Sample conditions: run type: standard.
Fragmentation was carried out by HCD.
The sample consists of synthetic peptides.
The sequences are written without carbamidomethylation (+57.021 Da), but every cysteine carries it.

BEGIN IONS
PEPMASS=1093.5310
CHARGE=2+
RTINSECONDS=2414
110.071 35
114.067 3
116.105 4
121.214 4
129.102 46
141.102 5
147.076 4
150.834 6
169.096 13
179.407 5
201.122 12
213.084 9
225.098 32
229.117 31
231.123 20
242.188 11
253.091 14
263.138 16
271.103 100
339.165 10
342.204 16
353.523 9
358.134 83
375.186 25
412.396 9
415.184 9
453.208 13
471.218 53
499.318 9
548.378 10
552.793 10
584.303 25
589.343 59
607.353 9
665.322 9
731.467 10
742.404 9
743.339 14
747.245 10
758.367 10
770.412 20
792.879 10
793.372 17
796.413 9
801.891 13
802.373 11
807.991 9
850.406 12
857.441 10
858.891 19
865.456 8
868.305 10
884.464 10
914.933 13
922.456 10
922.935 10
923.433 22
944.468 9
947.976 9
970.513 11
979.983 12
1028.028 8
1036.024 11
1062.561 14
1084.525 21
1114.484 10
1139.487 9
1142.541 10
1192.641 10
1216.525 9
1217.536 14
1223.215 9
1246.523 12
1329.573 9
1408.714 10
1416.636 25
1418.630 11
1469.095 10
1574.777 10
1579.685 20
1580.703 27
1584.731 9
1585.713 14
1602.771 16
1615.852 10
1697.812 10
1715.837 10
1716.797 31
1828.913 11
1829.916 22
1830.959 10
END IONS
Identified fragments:
y2 +HD 271.103
y3 +S 358.134
y4 +L 471.218
y5 +I 584.303
y8 +SSV 857.441
y9 +L 970.513
y14 1579.685
y15 +H 1716.797
y15^2+ 858.891
y16^2+ +K 922.935
y18^2+ +LI 1036.024
b2 +DL 229.117
b3 +I 342.204
b5 +KH 607.353
b6 +Y 770.412
b7 +N 884.464
b10 +CGD 1216.525
b11^2+ +L 665.322
b12 +S 1416.636
b14 +SV 1602.771
b14^2+ 801.891
b15 +I 1715.837
b16 +L 1828.913
y2-18 253.091
y4-18 453.208
b5-18 589.343
b13-18^2+ 743.339
b14-18 1584.731
b14-17 1585.713
b14-18^2+ 792.879
b14-17^2+ 793.372
b15-18 1697.812
a2 201.122
p-18^2+ 1084.525
internal-SH 225.098
internal-IK 242.188
imm H 110.071
y16^2+ 13C 923.433
b10 13C 1217.536
b16 13C 1829.916
Hits: {"DLIKHYNCGDLSSVILSHD": 0.99}
Modified residues: only the fixed ones
Formula: C94H148N26O32S
Precursor mass error: +0.0 ppm
Explained intensity: 61%
Bonds covered: 14 of 18
Measured neutral mass: 2185.047 Da
Residues the ladder does not order: C8-D10, S13-V14, H18-D19